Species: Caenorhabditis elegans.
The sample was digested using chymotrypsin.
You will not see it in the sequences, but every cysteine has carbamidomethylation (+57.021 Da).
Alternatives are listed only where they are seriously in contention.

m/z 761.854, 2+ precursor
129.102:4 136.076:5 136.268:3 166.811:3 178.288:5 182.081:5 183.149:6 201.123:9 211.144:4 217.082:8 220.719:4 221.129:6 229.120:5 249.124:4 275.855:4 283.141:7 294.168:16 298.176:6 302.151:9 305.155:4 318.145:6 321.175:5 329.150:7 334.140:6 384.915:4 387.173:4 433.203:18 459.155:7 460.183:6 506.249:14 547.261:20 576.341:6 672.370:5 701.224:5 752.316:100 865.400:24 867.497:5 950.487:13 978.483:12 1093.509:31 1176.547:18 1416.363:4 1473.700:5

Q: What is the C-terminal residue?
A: Tyrosine, i.e. Y.

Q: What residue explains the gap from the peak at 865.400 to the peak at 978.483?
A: The match is leucine or isoleucine (L/I): gap 113.083, residue mass 113.084.

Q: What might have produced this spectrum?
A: {"HRPDMDILDTFY": "firm"}

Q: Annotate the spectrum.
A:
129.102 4 unassigned
136.076 5 imm. Y
136.268 3 unassigned
166.811 3 unassigned
178.288 5 unassigned
182.081 5 y1
183.149 6 unassigned
201.123 9 internal-DI-CO
211.144 4 unassigned
217.082 8 internal-DT
220.719 4 unassigned
221.129 6 internal-TF-CO
229.120 5 internal-DI
249.124 4 internal-TF
275.855 4 unassigned
283.141 7 unassigned
294.168 16 b2
298.176 6 unassigned
302.151 9 unassigned
305.155 4 unassigned
318.145 6 unassigned
321.175 5 unassigned
329.150 7 y2
334.140 6 unassigned
384.915 4 unassigned
387.173 4 unassigned
433.203 18 b7^2
459.155 7 internal-PDMD
460.183 6 unassigned
506.249 14 b4
547.261 20 b9^2
576.341 6 unassigned
672.370 5 unassigned
701.224 5 unassigned
752.316 100 b6
865.400 24 b7
867.497 5 unassigned
950.487 13 a8
978.483 12 b8
1093.509 31 b9
1176.547 18 b10-H2O
1416.363 4 unassigned
1473.700 5 unassigned

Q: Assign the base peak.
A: That peak, m/z 752.316, is b6: the first 6 residues (HRPDMD), charge 1+.